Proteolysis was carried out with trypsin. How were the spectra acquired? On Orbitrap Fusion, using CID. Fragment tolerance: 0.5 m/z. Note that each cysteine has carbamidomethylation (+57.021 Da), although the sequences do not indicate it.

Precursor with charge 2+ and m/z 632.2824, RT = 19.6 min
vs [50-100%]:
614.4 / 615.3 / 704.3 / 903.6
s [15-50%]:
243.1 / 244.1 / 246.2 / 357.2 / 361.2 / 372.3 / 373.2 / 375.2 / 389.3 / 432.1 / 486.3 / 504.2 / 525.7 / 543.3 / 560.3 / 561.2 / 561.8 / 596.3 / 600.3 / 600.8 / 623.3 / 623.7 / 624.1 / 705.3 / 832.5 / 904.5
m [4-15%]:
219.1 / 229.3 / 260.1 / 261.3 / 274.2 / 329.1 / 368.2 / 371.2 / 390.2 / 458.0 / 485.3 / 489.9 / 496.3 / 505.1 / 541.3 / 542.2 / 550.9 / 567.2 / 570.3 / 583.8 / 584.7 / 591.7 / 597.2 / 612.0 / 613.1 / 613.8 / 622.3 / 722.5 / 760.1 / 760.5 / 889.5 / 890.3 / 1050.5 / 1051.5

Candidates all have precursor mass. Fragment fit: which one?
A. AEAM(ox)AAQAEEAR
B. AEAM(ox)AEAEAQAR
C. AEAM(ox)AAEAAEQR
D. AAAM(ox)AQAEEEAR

Answer: D
Matched b and y ions by option: 9 for A, 5 for B, 6 for C and 15 for D.

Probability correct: 0.99
Peak assignments: 246.2 y2 | 357.2 y3-H2O | 361.2 b4 | 375.2 y3 | 432.1 b5 | 486.3 y4-H2O | 504.2 y4 | 505.1 y4 iso1 | 543.3 b6-NH3 | 560.3 b6 | 623.7 precursor-H2O++ | 704.3 y6 | 705.3 y6 iso1 | 760.5 b8 | 832.5 y7 | 889.5 b9 | 903.6 y8 | 904.5 y8 iso1 | 1050.5 y9 | 1051.5 y9 iso1